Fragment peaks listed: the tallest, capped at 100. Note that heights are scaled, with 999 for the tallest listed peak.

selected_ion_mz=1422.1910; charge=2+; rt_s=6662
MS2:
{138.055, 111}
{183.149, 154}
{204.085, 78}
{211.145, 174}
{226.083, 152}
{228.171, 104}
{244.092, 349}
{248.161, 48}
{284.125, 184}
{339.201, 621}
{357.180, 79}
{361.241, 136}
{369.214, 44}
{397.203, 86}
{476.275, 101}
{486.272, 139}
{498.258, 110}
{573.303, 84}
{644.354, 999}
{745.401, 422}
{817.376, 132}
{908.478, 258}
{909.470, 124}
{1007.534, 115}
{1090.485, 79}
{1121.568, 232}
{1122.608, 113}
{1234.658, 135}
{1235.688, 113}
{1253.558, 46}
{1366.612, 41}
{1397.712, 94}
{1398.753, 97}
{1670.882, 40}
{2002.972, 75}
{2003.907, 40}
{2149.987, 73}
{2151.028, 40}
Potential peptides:
- ENIPLQFSEDC(+57.02)LYLNVYTPADLTK [firm]
Modifications: carbamidomethylation on C11; Formula: C128H195N29O42S; Calculated monoisotopic mass: 2842.3735 Da; Mass error: -2.1 ppm; Intensity explained: 65%; Residues the ladder does not order: E1-N2, P4-L12, P19-A20, T23-K24
Ions assigned: 226.083 [b2-H2O], 244.092 [b2], 248.161 [y2], 339.201 [int(PLQ)], 357.180 [b3], 361.241 [y3], 397.203 [int(PADL)], 476.275 [y4], 573.303 [int(PLQFS)], 644.354 [y6], 745.401 [y7], 908.478 [y8], 1007.534 [y9], 1121.568 [y10], 1234.658 [y11], 1397.712 [y12]

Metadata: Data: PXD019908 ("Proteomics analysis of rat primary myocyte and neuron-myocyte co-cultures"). The origin of the sample is Rattus norvegicus. The enzyme used for digestion was trypsin. The data come from Q Exactive.